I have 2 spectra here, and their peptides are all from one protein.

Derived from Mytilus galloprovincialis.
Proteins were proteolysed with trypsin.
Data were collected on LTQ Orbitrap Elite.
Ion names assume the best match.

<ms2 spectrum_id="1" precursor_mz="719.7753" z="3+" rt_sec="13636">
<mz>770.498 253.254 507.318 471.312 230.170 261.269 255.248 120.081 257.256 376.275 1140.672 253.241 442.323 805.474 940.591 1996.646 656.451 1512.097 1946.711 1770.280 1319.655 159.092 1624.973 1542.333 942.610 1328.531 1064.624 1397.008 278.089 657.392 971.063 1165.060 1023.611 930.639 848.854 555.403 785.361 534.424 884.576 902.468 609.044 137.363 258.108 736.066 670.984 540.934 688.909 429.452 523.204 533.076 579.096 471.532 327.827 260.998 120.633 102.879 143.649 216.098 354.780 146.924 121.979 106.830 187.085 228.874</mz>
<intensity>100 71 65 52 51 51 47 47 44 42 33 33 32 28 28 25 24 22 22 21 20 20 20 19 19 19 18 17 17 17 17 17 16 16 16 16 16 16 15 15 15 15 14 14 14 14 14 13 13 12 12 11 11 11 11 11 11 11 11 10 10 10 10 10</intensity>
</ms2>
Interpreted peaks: 230.170: intact tag, 258.108: int. GAE, 376.275: y1, 442.323: b2, 507.318: y2, 555.403: b3, 656.451: b4, 770.498: b5, 805.474: y5, 940.591: b7, 1140.672: b9
Hits:
* [+229.1629]-VLLTNLGAEVIANLMK[+229.1629]: good, 90%

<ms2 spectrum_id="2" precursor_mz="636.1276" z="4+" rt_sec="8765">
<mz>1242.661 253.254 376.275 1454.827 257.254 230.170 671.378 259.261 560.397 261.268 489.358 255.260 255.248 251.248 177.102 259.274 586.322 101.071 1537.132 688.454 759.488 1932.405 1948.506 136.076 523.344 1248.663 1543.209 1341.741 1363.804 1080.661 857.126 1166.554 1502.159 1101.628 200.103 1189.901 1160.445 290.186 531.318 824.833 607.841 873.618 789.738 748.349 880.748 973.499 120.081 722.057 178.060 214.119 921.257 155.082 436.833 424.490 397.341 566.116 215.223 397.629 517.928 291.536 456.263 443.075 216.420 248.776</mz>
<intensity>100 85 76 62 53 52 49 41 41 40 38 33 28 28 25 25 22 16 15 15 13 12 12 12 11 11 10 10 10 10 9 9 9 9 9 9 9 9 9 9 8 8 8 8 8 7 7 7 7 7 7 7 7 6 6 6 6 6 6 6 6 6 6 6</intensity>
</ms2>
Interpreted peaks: 101.071: imm(Q), 136.076: imm(Y), 230.170: intact tag, 376.275: y1, 489.358: y2, 560.397: y3, 586.322: b5^2, 671.378: b7^2, 688.454: y4, 759.488: y5, 1341.741: b7, 1454.827: b8
Hits:
* [+229.1629]-YK[+229.1629]EEYAVLISQAQAIK[+229.1629]: firm, 99%

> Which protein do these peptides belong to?
Dynein heavy chain 1, cytosolic (MGAL_10B028898, A0A8B6BRE7).